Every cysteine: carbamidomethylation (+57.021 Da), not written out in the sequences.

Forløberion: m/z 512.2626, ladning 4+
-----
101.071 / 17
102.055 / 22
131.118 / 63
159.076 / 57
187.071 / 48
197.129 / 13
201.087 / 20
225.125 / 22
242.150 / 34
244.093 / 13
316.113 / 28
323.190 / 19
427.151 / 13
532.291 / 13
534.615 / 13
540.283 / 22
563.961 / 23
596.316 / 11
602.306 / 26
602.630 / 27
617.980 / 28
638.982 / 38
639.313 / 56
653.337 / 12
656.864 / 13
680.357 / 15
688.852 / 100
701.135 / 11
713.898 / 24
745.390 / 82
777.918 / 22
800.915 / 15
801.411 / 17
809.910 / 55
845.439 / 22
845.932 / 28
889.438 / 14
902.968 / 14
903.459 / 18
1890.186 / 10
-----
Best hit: LQDAEIARLM[Oxidation]EDLDRNK
Confidence: firm
Modified residues: oxidation on M10 | Chemical formula: C84H144N26O31S | Calculated monoisotopic mass: 2045.0212 Da | Protein: Protein S100-A6 (S100A6, P06703) | Taxon: Homo sapiens | Residues the ladder does not order: L1-Q2, R8-M10, E11-D12, D14-K17
Ion assignments: 101.07 [Q immonium]; 102.06 [E immonium]; 159.08 [internal-DA-CO]; 187.07 [internal-DA]; 201.09 [internal-AE]; 225.13 [b2-NH3]; 242.15 [b2]; 244.09 [internal-QD]; 316.11 [internal-DAE]; 323.19 [y5++]; 532.29 [y4]; 540.28 [y13+++]; 563.96 [y14+++]; 602.31 [y15+++]; 653.34 [y10++]; 688.85 [y11++]; 745.39 [y12++]; 777.92 [y13-CH4SO++]; 800.92 [y13-H2O++]; 801.41 [y13-NH3++]; 809.91 [y13++]; 845.44 [y14++]; 889.44 [y7]; 902.97 [y15++]

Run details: organism=Homo sapiens. Cleavage enzyme: trypsin. MS/MS fragmentation: HCD.